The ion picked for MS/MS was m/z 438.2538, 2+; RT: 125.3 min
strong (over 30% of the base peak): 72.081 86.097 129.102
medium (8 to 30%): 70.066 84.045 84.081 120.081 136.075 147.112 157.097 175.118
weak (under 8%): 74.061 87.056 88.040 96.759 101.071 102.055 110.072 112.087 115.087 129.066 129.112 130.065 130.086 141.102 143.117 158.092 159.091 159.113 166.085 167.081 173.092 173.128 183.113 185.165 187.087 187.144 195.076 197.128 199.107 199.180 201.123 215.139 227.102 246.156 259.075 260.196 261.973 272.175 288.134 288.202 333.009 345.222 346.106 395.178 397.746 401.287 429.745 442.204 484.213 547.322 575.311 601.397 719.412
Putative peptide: GVATTWLK
Conf.: probable, 90%
Mods: none | Elemental formula: C41H66N10O11 | Precursor mass error: +2.0 ppm | Intensity explained: 57% | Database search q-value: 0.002 | From protein: NADPH--cytochrome P450 reductase (TRIADDRAFT_63169, B3RJK4) | Location: 480-487
Interpreted peaks:
y1: 147.112
y2: 260.196
y4: 547.322
y6: 719.412
b2: 157.097
y1-NH3: 130.086
a2: 129.102
int. AT: 173.092
int. TW: 288.134
imm. V: 72.081
imm. T: 74.061
imm. K-NH3: 84.081
imm. L/I: 86.097
imm. W: 159.091

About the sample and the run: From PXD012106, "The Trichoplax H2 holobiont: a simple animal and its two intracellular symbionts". The material is from Trichoplax sp. H2. Sample details: material: whole animals. Digestion protease: trypsin. Measured on Q Exactive (HCD).